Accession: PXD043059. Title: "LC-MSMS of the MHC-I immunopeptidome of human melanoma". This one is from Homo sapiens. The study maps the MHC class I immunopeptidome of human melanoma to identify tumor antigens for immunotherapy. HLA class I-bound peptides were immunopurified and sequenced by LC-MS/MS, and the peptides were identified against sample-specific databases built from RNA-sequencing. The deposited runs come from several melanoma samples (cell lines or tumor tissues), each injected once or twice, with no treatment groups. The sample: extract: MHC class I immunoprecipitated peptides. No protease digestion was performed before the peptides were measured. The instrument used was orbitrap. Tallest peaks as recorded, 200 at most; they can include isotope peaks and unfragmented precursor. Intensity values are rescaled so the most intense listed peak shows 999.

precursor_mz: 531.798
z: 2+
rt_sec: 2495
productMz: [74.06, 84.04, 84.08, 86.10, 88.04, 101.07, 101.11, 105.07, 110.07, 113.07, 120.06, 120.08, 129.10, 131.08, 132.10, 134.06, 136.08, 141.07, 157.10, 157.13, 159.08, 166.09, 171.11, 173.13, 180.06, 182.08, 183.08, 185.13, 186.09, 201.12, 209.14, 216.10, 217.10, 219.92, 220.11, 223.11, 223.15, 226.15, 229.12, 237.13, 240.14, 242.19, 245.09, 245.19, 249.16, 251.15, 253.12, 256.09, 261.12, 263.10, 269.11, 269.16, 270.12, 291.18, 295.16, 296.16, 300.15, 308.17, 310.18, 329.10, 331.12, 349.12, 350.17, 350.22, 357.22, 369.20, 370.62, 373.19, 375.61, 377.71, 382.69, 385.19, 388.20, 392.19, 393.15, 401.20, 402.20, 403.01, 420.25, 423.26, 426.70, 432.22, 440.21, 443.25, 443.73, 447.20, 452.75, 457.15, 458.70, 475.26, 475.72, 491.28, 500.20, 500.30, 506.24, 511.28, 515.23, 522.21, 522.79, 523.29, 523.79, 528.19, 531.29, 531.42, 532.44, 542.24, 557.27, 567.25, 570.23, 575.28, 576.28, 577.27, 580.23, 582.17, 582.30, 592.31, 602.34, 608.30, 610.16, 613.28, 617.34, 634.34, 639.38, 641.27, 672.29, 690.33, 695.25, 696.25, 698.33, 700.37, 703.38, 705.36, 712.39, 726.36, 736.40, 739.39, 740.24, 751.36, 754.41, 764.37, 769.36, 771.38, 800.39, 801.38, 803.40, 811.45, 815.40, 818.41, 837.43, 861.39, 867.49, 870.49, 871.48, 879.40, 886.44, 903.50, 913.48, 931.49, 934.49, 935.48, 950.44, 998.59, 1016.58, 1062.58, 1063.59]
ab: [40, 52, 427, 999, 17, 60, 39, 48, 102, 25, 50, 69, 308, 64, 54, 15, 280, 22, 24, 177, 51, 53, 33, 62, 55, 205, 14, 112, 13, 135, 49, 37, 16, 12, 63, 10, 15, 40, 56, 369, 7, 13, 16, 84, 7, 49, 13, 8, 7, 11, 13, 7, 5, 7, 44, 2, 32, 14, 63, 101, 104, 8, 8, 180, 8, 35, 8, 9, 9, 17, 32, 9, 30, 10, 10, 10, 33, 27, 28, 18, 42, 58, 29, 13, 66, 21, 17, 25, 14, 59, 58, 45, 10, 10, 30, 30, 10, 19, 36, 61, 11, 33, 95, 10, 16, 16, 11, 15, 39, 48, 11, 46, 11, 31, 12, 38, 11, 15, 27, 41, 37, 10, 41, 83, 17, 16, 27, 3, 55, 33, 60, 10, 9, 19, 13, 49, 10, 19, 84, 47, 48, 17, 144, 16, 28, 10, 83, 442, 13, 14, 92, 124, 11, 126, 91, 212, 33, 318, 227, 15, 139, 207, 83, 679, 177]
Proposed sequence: KPM(+15.99)TTKDLL (confidence 0.99)
Elemental formula: C46H83N11O15S | Explained intensity: 43% | Cleavages seen: 7 of 8 | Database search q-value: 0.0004 | Protein match: General transcription factor IIF subunit 1 (GTF2F1, P35269) | Residues: 466-474 | Taxon: Homo sapiens | Neutral mass: 1061.581 Da
Peaks accounted for:
74.06 → imm T
84.08 → imm K-17
86.10 → imm L/I
88.04 → imm D
101.11 → a(1)
132.10 → y(1)
226.15 → b(2)
245.19 → y(2)
373.19 → b(3)
401.20 → b(7)-17^2
511.28 → b(5)-64
522.79 → precursor-18^2
523.29 → precursor-17^2
523.79 → precursor-17^2+i
557.27 → b(5)-18
575.28 → b(5)
639.38 → b(6)-64
703.38 → b(6)
754.41 → b(7)-64
800.39 → b(7)-18
801.38 → b(7)-17
818.41 → b(7)
837.43 → y(7)
867.49 → b(8)-64
870.49 → y(8)-64
903.50 → a(8)
913.48 → b(8)-18
931.49 → b(8)
934.49 → y(8)
1062.58 → precursor
1063.59 → precursor+i